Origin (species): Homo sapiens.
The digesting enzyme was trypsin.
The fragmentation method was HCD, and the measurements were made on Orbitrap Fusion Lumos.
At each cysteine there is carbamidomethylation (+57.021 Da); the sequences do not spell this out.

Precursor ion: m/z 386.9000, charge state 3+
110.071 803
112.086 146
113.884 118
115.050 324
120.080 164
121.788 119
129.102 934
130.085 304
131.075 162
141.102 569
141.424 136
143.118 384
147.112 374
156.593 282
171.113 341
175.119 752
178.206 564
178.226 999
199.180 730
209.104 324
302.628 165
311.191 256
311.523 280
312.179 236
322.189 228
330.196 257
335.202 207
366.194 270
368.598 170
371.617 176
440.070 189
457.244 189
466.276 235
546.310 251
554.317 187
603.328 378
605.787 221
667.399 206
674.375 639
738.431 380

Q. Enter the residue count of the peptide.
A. Its length is 9 residues.

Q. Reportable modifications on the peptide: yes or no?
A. Yes, namely a diglycine remnant of ubiquitin on K7.

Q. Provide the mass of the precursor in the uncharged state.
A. The expression (m/z − 1.00728) × 3 evaluates to 1157.678 Da.

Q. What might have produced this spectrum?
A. VAHLALK[+114.0429]HR
Estimated confidence: 99%

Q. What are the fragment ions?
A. 110.071 [Imm-H], 175.119 [y1], 143.118 [a2], 738.431 [y5], 171.113 [b2], 156.593 [y2++], 330.196 [y7+++], 312.179 [y2], 322.189 [int. AHL], 667.399 [y4], 554.317 [y3], 112.086 [Imm-R-NH3]